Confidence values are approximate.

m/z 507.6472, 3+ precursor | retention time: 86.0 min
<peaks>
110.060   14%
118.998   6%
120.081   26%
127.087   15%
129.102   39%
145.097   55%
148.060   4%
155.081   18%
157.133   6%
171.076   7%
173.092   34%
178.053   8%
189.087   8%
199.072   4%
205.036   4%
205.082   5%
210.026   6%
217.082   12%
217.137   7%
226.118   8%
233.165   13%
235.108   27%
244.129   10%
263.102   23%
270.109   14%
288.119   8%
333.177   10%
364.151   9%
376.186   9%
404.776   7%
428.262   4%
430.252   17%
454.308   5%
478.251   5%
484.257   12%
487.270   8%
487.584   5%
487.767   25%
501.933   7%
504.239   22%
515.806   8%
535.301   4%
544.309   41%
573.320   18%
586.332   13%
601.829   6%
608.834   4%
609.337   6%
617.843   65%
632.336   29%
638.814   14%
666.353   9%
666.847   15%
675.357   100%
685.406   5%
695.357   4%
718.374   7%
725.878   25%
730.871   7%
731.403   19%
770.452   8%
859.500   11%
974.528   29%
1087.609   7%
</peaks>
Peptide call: ALKKGPQIVVGTPGR - low
Observed mass: 1519.920 Da
Assignments: 487.270 is y5; 586.332 is y6; 685.406 is y7; 157.133 is a2

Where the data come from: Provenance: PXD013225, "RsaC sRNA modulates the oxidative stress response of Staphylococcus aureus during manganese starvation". Origin (species): Staphylococcus aureus. Proteins were subjected to digestion with trypsin.